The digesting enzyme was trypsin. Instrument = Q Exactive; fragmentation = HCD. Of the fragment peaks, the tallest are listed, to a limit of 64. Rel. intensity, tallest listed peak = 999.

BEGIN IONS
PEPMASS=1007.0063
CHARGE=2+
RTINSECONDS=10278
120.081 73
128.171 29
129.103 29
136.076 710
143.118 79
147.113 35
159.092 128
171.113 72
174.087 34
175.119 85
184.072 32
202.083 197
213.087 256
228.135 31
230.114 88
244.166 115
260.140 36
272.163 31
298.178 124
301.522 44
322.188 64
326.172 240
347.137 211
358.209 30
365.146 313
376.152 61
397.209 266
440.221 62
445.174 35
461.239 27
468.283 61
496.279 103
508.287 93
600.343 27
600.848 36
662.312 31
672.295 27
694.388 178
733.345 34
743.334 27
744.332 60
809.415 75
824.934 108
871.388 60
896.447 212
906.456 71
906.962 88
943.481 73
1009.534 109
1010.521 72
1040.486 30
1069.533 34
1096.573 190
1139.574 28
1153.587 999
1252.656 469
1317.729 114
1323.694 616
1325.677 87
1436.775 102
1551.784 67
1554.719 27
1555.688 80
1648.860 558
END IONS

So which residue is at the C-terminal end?
Arginine, written R.

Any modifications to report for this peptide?
No, nothing to report.

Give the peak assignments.
y1 175.119, y2 322.188, y4 508.287, y6 694.388, y7 809.415, y8 896.447, y9 1009.534, y10 1096.573, y11 1153.587, y12 1252.656, y13 1323.694, y14 1436.775, y16 1648.860, y16^2 824.934, y17^2 906.456, b2 202.083, b3 365.146, b2-H2O 184.072, b3-H2O 347.137, b4-NH3 445.174, b6-H2O 672.295, b7-H2O 743.334, a2 174.087, int AV-CO 143.118, int AV 171.113, int PD 213.087, int AVG 228.135, int PDI 326.172, int YPD 376.152, int PDIA 397.209, int PDIAV 496.279, imm F 120.081, imm Y 136.076, y17^2 M+1 906.962

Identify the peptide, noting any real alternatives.
NSYPDIAVGSLSDSVSVFR (prob. 90%)